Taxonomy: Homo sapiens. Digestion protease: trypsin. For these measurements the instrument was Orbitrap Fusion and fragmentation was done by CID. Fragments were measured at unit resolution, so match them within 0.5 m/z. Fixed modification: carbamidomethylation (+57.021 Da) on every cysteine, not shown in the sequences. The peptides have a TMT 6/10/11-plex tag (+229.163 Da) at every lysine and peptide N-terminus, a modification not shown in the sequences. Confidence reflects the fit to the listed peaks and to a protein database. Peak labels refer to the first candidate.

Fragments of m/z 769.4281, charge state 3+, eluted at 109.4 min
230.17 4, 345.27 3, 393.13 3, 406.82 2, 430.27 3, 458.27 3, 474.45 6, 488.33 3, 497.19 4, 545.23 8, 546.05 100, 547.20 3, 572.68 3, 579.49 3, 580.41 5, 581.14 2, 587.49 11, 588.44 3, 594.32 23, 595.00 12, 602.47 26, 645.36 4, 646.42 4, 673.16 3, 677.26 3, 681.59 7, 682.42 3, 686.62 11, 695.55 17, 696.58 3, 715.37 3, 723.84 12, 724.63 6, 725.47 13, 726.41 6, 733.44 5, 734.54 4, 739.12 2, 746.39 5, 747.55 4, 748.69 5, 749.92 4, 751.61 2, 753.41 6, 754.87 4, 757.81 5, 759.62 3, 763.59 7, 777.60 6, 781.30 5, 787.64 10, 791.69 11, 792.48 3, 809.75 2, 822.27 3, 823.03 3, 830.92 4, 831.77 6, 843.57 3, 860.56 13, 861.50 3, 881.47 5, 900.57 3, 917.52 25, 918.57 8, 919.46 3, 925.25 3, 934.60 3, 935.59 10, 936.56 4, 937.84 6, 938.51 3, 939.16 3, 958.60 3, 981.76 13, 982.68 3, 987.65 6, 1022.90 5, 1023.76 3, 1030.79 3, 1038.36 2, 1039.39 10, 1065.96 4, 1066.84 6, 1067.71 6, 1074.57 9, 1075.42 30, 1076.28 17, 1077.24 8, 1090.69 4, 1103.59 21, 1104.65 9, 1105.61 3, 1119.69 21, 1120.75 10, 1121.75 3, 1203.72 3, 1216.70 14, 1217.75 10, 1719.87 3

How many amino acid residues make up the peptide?
16 residues long.

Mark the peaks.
{"645.36": "y6", "746.39": "y7 +T", "917.52": "y9 +GN", "1103.59": "y10 +W", "1216.70": "y11 +I", "1719.87": "y15", "587.49": "b1 +K", "406.82": "b3 2+ +PQ", "488.33": "b4 2+ +Y", "1090.69": "b5 +D", "546.05": "b5 2+", "1203.72": "b6 +I", "602.47": "b6 2+", "695.55": "b7 2+ +W", "723.84": "b8 2+ +G", "987.65": "b13 2+", "958.60": "b4-NH3", "686.62": "b7-H2O 2+", "860.56": "y8 or y15 2+", "588.44": "b1 13C", "918.57": "y9 13C", "1104.65": "y10 13C", "1217.75": "y11 13C"}

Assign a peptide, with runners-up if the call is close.
  KPQYDIWGNTVNVASR (confidence 0.99)

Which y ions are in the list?
y6, y7, y9, y10, y11 and y15.

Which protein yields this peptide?
Adenylate cyclase type 7 (ADCY7, P51828), residues 1006 to 1021 (not unique: other genes encoding it, 3).

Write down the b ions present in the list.
b1, b3, b4, b5, b6, b7, b8 and b13.

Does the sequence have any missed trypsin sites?
Zero missed sites.